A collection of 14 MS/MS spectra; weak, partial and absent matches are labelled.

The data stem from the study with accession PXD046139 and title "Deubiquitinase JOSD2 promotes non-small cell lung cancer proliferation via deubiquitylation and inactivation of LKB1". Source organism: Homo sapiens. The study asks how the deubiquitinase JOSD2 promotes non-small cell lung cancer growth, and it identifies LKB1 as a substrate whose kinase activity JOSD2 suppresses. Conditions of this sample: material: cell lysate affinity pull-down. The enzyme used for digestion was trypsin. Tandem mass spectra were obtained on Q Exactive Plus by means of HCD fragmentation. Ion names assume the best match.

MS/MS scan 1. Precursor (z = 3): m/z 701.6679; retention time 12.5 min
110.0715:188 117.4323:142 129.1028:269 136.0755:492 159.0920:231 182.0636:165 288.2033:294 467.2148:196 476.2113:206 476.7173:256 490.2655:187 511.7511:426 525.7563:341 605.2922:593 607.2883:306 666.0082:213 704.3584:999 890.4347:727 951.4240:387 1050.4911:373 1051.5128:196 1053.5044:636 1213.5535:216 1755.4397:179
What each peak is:
110.0715 → imm(H)
129.1028 → y1-H2O+
136.0755 → imm(Y)
159.0920 → imm(W)
467.2148 → b11-H2O++
476.2113 → b11++
490.2655 → y4+
525.7563 → b12++
605.2922 → y5+
607.2883 → b13++
704.3584 → y6+
890.4347 → y7+
951.4240 → b11+
1050.4911 → b12+
1053.5044 → y8+
1213.5535 → b13+
Plausible peptides:
1. HKEPGSGSGGGVYWVDSQQK (confidence 0.90)
Chemical formula: C91H135N27O31 | Mass error: +0.1 ppm | Bond coverage: 6 of 19 | Species: Homo sapiens

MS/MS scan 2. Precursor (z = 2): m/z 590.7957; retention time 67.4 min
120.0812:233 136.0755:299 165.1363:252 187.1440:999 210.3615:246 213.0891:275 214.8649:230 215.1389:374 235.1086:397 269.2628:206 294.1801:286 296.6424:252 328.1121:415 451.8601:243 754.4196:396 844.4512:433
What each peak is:
120.0812 → imm(F)
213.0891 → b2+
294.1801 → y2+
328.1121 → b3+
754.4196 → y6+
Plausible peptides:
1. DPDVAELFFK (confidence 0.90)
Chemical formula: C56H81N11O17 | Mass error: -3.7 ppm | Bond coverage: 4 of 9 | Species: Homo sapiens

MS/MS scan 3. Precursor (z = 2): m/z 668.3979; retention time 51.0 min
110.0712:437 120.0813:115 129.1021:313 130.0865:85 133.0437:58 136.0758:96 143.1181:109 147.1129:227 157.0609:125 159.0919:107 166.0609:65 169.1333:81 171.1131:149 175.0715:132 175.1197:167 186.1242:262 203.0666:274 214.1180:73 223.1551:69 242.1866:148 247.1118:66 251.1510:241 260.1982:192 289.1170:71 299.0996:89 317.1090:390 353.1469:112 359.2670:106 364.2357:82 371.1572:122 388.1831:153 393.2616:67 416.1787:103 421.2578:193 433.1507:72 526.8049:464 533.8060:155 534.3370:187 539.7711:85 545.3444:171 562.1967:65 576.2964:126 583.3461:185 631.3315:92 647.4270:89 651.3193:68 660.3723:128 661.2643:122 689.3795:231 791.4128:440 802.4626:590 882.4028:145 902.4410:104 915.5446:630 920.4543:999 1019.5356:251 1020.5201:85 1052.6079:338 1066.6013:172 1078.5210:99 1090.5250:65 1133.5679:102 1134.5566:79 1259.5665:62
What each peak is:
110.0712 → imm(H)
133.0437 → imm(C(cam))
143.1181 → a2+
171.1131 → b2+
175.1197 → y1+
364.2357 → internal IHL
393.2616 → a4+
421.2578 → b4+
526.8049 → y8++
534.3370 → b5+
576.2964 → y4+
583.3461 → y9++
647.4270 → b6+
689.3795 → y5+
802.4626 → y6+
915.5446 → y7+
1052.6079 → y8+
Plausible peptides:
1. AVIHLLLC(cam)QLR (confidence 0.99)
Chemical formula: C60H106N18O14S | Mass error: -3.3 ppm | Bond coverage: 7 of 10 | Species: Homo sapiens

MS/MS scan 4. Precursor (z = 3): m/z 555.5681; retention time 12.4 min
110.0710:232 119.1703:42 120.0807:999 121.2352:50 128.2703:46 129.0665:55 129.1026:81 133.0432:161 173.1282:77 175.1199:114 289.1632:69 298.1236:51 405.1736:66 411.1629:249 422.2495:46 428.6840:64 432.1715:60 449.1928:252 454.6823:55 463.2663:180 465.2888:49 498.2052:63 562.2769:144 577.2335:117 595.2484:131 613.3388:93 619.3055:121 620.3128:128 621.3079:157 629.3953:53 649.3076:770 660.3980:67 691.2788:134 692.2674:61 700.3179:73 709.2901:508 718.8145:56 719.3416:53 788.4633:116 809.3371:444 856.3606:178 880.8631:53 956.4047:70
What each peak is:
110.0710 → imm(H)
120.0807 → imm(F)
133.0432 → imm(C(cam))
175.1199 → y1+
289.1632 → y2+
298.1236 → b6++
405.1736 → y6++
411.1629 → b4+
428.6840 → b8++
432.1715 → y3-NH3+
449.1928 → y3+
562.2769 → y4+
577.2335 → b6-H2O+
595.2484 → b6+
649.3076 → y5+
691.2788 → b7-H2O+
692.2674 → b7-NH3+
709.2901 → b7+
809.3371 → y6+
856.3606 → b8+
956.4047 → y7+
Plausible peptides:
1. HSEGPSNFC(cam)SIC(cam)NR (confidence 0.99)
Chemical formula: C66H101N23O24S2 | Mass error: -0.4 ppm | Bond coverage: 9 of 13 | Species: Homo sapiens

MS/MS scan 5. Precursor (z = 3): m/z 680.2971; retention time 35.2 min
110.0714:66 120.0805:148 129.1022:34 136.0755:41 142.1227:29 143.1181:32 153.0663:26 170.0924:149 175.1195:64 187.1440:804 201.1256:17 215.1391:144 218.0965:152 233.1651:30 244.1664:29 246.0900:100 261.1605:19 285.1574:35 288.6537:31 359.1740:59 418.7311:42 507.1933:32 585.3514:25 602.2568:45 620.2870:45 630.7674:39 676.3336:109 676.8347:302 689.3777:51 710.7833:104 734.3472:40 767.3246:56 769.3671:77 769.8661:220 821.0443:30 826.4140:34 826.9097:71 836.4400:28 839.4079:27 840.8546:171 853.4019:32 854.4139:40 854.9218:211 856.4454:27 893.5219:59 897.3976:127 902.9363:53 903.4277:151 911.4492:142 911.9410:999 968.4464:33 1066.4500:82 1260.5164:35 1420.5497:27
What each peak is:
110.0714 → imm(H)
120.0805 → imm(F)
175.1195 → y1+
218.0965 → a2+
246.0900 → b2+
359.1740 → b3+
507.1933 → y4+
602.2568 → y10++
620.2870 → y5+
630.7674 → y11++
710.7833 → y12++
767.3246 → y13++
840.8546 → y14++
897.3976 → y15++
1066.4500 → y9+
1260.5164 → y11+
1420.5497 → y12+
Plausible peptides:
1. NMIFLC(cam)GHGTC(cam)QLC(cam)GDR (confidence 0.99)
Chemical formula: C82H131N27O26S4 | Mass error: +2.6 ppm | Bond coverage: 10 of 16 | Species: Homo sapiens

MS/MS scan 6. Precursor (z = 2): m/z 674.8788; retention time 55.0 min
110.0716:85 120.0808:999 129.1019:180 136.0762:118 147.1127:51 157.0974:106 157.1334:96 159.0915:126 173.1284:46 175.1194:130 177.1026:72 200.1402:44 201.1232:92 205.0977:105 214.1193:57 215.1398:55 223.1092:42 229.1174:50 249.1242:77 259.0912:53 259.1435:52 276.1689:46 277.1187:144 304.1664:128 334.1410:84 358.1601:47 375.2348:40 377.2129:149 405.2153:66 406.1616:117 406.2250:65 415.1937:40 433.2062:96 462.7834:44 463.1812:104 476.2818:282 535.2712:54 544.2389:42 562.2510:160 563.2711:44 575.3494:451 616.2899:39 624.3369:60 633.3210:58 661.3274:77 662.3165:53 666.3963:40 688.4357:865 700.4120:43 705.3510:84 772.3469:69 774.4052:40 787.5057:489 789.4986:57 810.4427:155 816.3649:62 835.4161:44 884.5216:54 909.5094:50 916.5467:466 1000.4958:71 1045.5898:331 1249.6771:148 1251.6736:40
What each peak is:
120.0808 → imm(F)
129.1019 → a2+
157.0974 → b2+
173.1284 → internal VT-CO
175.1194 → y1+
177.1026 → internal GF-CO
201.1232 → internal VT
205.0977 → internal GF
229.1174 → internal EV
249.1242 → internal FE-CO
259.0912 → internal EE
259.1435 → y2-NH3+
276.1689 → y2+
277.1187 → internal FE
304.1664 → b3+
334.1410 → internal GFE
358.1601 → internal EEV
377.2129 → y3+
405.2153 → a4+
406.1616 → internal FEE
415.1937 → b4-H2O+
433.2062 → b4+
463.1812 → internal GFEE
476.2818 → y4+
544.2389 → b5-H2O+
562.2510 → b5+
575.3494 → y5+
633.3210 → a6+
661.3274 → b6+
688.4357 → y6+
774.4052 → b7+
787.5057 → y7+
916.5467 → y8+
1045.5898 → y9+
1249.6771 → y11+
Plausible peptides:
1. VGFEEVIVVTTR (confidence 0.99)
Chemical formula: C61H101N15O19 | Mass error: +2.4 ppm | Bond coverage: 11 of 11 | Species: Homo sapiens

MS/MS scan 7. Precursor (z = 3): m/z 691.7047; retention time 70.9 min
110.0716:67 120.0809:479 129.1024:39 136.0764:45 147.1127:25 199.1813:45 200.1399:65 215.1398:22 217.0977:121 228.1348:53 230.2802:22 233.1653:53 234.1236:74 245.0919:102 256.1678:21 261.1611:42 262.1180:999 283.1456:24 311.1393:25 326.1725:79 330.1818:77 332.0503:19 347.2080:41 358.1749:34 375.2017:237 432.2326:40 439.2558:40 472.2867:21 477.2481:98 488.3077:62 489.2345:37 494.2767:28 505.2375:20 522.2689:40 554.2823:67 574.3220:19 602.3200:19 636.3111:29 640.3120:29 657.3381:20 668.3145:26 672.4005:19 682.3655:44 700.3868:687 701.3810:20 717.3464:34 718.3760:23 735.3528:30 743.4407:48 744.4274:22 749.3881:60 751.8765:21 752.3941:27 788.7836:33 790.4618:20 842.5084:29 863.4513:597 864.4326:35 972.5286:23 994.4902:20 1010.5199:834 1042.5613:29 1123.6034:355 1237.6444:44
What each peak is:
120.0809 → imm(F)
129.1024 → y1-H2O+
136.0764 → imm(Y)
147.1127 → y1+
200.1399 → internal VQ-CO
228.1348 → internal VQ
233.1653 → internal IF-CO
234.1236 → internal FN-CO
261.1611 → internal IF
262.1180 → internal FN
283.1456 → internal FY-CO
311.1393 → internal FY
326.1725 → internal PDL
375.2017 → internal FNI
432.2326 → y7++
439.2558 → internal PDLI
477.2481 → internal QGYK
488.3077 → y4+
489.2345 → internal YPDL
522.2689 → internal FNIF
554.2823 → internal PDLID
700.3868 → y6+
863.4513 → y7+
1010.5199 → y8+
1123.6034 → y9+
1237.6444 → y10+
Plausible peptides:
1. IVQGYKFNIFYPDLIDK (confidence 0.90)
Chemical formula: C101H149N21O26 | Mass error: -2.9 ppm | Bond coverage: 7 of 16 | Species: Homo sapiens

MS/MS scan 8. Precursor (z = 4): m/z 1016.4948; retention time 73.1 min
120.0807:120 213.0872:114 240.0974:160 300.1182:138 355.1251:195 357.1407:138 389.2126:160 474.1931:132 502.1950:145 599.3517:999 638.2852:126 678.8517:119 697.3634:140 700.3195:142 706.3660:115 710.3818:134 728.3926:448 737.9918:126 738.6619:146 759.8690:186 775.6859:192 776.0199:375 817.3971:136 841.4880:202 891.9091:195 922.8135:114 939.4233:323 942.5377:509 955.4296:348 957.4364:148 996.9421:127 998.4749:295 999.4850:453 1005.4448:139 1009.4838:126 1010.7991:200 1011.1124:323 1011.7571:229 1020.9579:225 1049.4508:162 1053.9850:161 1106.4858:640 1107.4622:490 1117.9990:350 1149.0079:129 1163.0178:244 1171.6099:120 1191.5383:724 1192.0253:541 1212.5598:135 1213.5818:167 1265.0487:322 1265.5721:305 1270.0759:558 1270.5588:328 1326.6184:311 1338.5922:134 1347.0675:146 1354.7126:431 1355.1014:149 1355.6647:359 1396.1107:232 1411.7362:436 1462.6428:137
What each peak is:
120.0807 → imm(F)
213.0872 → b2-CH4SO+
300.1182 → internal PDS
357.1407 → internal GPDS
389.2126 → y3+
599.3517 → y5+
697.3634 → y13-H2O++
706.3660 → y13++
710.3818 → y6-H2O+
728.3926 → y6+
737.9918 → b20+++
775.6859 → b21+++
776.0199 → b21+++ M+1
841.4880 → y7+
942.5377 → y8+
955.4296 → b17++
1020.9579 → b18++
1049.4508 → b19++
1106.4858 → b20++
1163.0178 → b21++
1212.5598 → b22++
1270.0759 → b23++
1326.6184 → b24++
1354.7126 → y12+
1355.1014 → b25++
1411.7362 → y13+
Plausible peptides:
1. M(ox)EDGKPVWAPHPTDGFQMGNIVDIGPDSLTIEPLNQK (confidence 0.80)
2. MEDGKPVWAPHPTDGFQM(ox)GNIVDIGPDSLTIEPLNQK (confidence 0.10)
Species: Homo sapiens

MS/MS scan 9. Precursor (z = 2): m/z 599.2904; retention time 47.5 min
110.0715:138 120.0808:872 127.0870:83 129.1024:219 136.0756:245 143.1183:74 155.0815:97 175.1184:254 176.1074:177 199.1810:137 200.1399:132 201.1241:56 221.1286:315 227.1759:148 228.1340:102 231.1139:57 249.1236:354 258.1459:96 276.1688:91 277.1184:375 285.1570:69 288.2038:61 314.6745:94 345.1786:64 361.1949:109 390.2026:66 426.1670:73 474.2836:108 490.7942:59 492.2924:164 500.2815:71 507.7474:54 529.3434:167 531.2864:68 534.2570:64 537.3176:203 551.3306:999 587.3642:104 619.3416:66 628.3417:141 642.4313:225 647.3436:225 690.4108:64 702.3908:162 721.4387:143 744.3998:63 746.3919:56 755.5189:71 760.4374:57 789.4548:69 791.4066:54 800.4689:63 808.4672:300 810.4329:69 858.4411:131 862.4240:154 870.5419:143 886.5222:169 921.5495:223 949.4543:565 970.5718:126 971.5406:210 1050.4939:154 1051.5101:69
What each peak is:
120.0808 → imm(F)
175.1184 → y1+
221.1286 → a2+
231.1139 → b2-H2O+
249.1236 → b2+
361.1949 → y2+
474.2836 → y3+
587.3642 → y4+
702.3908 → y5+
862.4240 → y6+
949.4543 → y7+
1050.4939 → y8+
Plausible peptides:
1. FTSC(cam)DLLWR (confidence 0.99)
Chemical formula: C54H80N14O15S | Mass error: +1.2 ppm | Bond coverage: 8 of 8 | Species: Homo sapiens

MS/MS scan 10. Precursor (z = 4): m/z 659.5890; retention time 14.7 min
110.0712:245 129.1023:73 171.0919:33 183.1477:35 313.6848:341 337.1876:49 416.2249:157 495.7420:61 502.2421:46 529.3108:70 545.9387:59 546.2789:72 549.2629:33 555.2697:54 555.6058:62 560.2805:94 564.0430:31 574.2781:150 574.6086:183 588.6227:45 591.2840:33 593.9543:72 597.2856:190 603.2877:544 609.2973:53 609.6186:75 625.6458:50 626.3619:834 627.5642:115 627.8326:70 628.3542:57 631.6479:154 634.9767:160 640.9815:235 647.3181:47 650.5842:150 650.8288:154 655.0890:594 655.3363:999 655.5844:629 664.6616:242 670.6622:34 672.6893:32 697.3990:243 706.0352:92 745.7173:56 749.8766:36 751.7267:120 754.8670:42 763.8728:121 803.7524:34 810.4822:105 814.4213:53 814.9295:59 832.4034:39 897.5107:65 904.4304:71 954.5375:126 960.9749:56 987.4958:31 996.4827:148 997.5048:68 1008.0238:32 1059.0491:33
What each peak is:
110.0712 → imm(H)
313.6848 → y6++
416.2249 → y4+
495.7420 → b10-H2O++
502.2421 → b5-H2O+
529.3108 → y5+
603.2877 → b6-H2O+
626.3619 → y6+
655.0890 → precursor-H2O++++
655.3363 → precursor-NH3++++
655.5844 → precursor-NH3++++ M+1
670.6622 → b21+++
697.3990 → y7+
706.0352 → y22+++
751.7267 → y23+++
763.8728 → b16-H2O++
803.7524 → y25+++
810.4822 → y8+
832.4034 → b17-H2O++
897.5107 → y9+
904.4304 → b19-H2O++
954.5375 → y10+
960.9749 → b20-H2O++
996.4827 → b21-H2O++
1008.0238 → y21++
Plausible peptides:
1. EPGVHTGSSRPPAPSSHGSLAPLGPSR (confidence 0.90)
Chemical formula: C112H179N37O37 | Mass error: +0.2 ppm | Bond coverage: 11 of 26 | Species: Homo sapiens

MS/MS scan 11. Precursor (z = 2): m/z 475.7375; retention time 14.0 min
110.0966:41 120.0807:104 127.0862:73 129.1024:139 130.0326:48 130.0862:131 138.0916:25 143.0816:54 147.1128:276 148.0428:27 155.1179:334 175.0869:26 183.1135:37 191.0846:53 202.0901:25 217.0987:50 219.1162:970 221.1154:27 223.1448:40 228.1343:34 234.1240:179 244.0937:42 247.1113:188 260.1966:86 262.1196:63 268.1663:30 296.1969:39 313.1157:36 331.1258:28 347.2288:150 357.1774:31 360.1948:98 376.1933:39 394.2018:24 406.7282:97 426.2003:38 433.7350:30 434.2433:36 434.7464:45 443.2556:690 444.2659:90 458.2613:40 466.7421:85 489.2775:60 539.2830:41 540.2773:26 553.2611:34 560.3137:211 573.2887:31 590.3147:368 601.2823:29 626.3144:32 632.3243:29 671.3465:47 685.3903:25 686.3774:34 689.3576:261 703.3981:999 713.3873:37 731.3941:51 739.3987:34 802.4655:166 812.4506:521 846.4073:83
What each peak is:
120.0807 → imm(F)
234.1240 → a2+
262.1196 → b2+
376.1933 → y3+
489.2775 → y4+
560.3137 → y5+
671.3465 → y6-H2O+
689.3576 → y6+
Plausible peptides:
1. NFEALNSR (confidence 0.90)
Chemical formula: C40H63N13O14 | Mass error: -1.4 ppm | Bond coverage: 4 of 7 | Species: Homo sapiens

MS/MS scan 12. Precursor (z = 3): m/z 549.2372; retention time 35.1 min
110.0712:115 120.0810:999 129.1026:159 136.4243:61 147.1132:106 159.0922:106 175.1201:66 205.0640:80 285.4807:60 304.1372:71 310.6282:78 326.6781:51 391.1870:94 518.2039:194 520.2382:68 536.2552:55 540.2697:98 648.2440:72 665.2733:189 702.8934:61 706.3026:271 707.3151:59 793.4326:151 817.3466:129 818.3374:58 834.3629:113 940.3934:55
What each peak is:
120.0810 → imm(F)
129.1026 → y1-H2O+
147.1132 → y1+
159.0922 → imm(W)
391.1870 → y3+
518.2039 → b4+
648.2440 → b5-NH3+
665.2733 → b5+
706.3026 → y5+
817.3466 → y6-NH3+
834.3629 → y6+
940.3934 → b7+
Plausible peptides:
1. KDC(cam)NFFQWEDEK (confidence 0.99)
Chemical formula: C73H100N18O24S | Mass error: +1.2 ppm | Bond coverage: 6 of 11 | Species: Homo sapiens

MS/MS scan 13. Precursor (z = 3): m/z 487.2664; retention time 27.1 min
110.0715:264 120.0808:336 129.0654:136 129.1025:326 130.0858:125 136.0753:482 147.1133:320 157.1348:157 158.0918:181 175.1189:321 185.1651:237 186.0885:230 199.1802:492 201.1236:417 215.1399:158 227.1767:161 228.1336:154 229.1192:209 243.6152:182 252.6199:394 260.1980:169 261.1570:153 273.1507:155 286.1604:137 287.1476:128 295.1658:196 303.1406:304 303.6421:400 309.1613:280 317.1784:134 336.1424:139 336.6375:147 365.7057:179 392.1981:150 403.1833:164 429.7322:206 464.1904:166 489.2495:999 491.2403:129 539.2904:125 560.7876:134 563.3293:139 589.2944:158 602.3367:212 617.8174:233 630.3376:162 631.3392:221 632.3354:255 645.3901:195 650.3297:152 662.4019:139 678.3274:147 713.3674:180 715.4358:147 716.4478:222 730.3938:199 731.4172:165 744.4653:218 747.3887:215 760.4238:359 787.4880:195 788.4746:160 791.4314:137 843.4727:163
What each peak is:
110.0715 → imm(H)
129.1025 → y1-H2O+
130.0858 → y1-NH3+
147.1133 → y1+
243.6152 → b5-H2O++
252.6199 → b5++
261.1570 → y3+
309.1613 → b6++
365.7057 → b7++
392.1981 → y4+
403.1833 → b4+
429.7322 → b8++
489.2495 → y5+
602.3367 → y6+
713.3674 → y7-NH3+
730.3938 → b7+
843.4727 → y8+
Plausible peptides:
1. HAGHTLLQIPMGGK (confidence 0.99)
Chemical formula: C64H106N20O17S | Mass error: +0.6 ppm | Bond coverage: 9 of 13 | Species: Homo sapiens

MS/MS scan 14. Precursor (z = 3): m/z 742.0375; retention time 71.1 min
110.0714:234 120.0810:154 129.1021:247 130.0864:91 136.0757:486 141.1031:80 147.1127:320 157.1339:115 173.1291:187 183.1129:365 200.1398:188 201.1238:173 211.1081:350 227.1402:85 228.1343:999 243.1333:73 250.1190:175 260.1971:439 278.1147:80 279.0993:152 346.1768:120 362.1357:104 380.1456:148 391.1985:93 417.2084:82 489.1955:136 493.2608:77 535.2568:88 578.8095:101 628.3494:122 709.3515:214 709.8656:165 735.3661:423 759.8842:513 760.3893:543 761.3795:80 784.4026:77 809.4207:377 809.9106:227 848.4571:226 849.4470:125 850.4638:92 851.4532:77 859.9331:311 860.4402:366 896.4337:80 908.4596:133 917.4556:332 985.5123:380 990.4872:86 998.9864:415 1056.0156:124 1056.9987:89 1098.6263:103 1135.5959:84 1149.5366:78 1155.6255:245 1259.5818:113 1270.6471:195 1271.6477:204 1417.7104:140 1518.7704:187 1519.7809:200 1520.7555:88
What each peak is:
110.0714 → imm(H)
120.0810 → imm(F)
129.1021 → y1-H2O+
130.0864 → y1-NH3+
136.0757 → imm(Y)
147.1127 → y1+
173.1291 → internal TV-CO
183.1129 → internal TV-H2O
200.1398 → a2+
201.1238 → internal TV
211.1081 → b2-NH3+
228.1343 → b2+
250.1190 → internal NY-CO
260.1971 → y2+
278.1147 → internal NY
279.0993 → internal YD
362.1357 → internal YDT-H2O
380.1456 → internal YDT
391.1985 → b3+
489.1955 → b4-NH3+
493.2608 → y8++
535.2568 → y4+
709.3515 → y12++
735.3661 → y6+
759.8842 → y13++
760.3893 → y13++ M+1
809.4207 → y14++
848.4571 → y7+
859.9331 → y15++
860.4402 → y15++ M+1
908.4596 → y16-H2O++
917.4556 → y16++
985.5123 → y8+
990.4872 → y17-NH3++
998.9864 → y17++
1056.0156 → y18++
1155.6255 → y10+
1270.6471 → y11+
1271.6477 → y11+ M+1
1417.7104 → y12+
1518.7704 → y13+
1519.7809 → y13+ M+1
Plausible peptides:
1. LNYDTVTFDGLHISLC(cam)DLK (confidence 0.99)
Chemical formula: C99H154N24O32S | Mass error: +1.1 ppm | Bond coverage: 15 of 18 | Species: Homo sapiens